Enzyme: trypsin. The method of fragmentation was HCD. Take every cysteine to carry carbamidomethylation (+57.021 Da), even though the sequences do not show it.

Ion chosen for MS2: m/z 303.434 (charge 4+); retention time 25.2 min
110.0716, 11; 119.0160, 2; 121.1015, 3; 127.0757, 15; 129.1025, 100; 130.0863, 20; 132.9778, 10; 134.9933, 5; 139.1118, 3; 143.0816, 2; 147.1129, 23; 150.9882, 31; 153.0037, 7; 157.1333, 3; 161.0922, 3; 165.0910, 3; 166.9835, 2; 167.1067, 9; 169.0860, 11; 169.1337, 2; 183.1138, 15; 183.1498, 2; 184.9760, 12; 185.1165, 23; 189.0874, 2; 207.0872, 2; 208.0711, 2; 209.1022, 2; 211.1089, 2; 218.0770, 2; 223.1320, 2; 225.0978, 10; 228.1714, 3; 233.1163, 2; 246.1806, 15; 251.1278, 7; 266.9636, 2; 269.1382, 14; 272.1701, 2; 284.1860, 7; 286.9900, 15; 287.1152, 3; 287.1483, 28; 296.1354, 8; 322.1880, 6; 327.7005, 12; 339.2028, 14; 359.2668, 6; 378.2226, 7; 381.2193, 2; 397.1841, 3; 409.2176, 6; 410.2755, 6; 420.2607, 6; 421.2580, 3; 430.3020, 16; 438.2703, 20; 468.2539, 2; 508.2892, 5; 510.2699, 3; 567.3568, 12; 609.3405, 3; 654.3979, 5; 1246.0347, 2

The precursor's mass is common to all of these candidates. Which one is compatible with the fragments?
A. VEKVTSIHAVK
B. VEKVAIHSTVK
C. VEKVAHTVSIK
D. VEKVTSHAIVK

Selected: D, VEKVTSHAIVK. b and y ions matched to peaks: 7 for A, 3 for B, 2 for C and 9 for D.

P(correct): 98%
Assigned peaks:
147.1129 → y1
246.1806 → y2
359.2668 → y3
430.3020 → y4
567.3568 → y5
284.1860 → y5^2
654.3979 → y6
327.7005 → y6^2
378.2226 → y7^2
129.1025 → y1-H2O
130.0863 → y1-NH3
228.1714 → y2-H2O
211.1089 → b2-H2O
339.2028 → b3-H2O
438.2703 → b4-H2O
296.1354 → int SHA
322.1880 → int HAI
397.1841 → int TSHA
409.2176 → int SHAI
421.2580 → int HAIV
110.0716 → immonium H